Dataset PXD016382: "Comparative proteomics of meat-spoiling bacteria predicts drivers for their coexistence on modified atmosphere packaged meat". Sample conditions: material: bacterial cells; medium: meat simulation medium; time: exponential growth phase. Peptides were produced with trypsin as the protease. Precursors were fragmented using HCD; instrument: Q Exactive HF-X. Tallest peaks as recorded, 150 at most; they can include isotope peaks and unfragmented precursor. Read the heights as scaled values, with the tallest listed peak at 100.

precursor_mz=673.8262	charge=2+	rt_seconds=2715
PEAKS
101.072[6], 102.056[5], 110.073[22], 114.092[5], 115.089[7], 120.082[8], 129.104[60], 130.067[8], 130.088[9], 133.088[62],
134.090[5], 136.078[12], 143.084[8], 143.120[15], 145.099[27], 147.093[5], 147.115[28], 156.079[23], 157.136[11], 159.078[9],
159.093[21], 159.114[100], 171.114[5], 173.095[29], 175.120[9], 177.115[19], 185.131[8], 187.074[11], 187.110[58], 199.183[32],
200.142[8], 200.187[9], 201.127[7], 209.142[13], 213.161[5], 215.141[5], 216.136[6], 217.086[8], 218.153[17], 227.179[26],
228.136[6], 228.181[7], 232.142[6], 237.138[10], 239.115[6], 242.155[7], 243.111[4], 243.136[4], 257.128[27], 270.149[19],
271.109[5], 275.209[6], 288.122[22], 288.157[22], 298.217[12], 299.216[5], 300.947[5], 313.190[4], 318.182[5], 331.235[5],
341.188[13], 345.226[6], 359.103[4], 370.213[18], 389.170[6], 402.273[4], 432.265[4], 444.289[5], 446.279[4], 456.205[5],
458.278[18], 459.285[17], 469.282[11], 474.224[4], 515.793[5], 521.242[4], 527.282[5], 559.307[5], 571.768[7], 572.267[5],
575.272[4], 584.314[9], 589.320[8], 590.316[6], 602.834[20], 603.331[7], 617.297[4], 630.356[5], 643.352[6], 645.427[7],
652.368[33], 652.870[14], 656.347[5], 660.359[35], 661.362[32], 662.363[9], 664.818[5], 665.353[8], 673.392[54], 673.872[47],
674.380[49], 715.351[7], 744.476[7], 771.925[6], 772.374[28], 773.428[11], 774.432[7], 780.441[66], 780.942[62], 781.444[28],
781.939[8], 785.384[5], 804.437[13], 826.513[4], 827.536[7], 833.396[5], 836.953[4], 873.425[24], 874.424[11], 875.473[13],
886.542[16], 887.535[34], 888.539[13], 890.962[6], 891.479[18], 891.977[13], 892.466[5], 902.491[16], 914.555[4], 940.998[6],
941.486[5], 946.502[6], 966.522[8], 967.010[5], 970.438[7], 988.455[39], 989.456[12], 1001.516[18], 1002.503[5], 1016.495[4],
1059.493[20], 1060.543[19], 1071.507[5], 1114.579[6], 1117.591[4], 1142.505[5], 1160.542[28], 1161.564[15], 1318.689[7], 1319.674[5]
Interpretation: SVTADTGMDVLTH
Confidence: confident, 99%
Mods: none | Formula: C55H91N15O22S | Monoisotopic mass: 1345.6184 Da | Matched intensity: 27% | Backbone bonds with an ion: 11 of 12 | Precursor neutral mass: 1345.638 Da
Annotation:
mz,ion
156.079,y1 +H
257.128,y2 +T
370.213,y3 +L
469.282,y4 +V
584.314,y5 +D
715.351,y6 +M
772.374,y7 +G
873.425,y8 +T
988.455,y9 +D
1059.493,y10 +A
1160.542,y11 +T
187.110,b2 +SV
288.157,b3 +T
474.224,b5 +AD
575.272,b6 +T
239.115,y2-H2O
970.438,y9-H2O
521.242,y10-H2O++
571.768,y11-H2O++
270.149,b3-H2O
341.188,b4-H2O
159.114,a2
664.818,precursor-H2O++
288.122,int TAD
389.170,int TADT
110.073,immonium H
572.267,y11-H2O++ iso1
874.424,y8 iso1
989.456,y9 iso1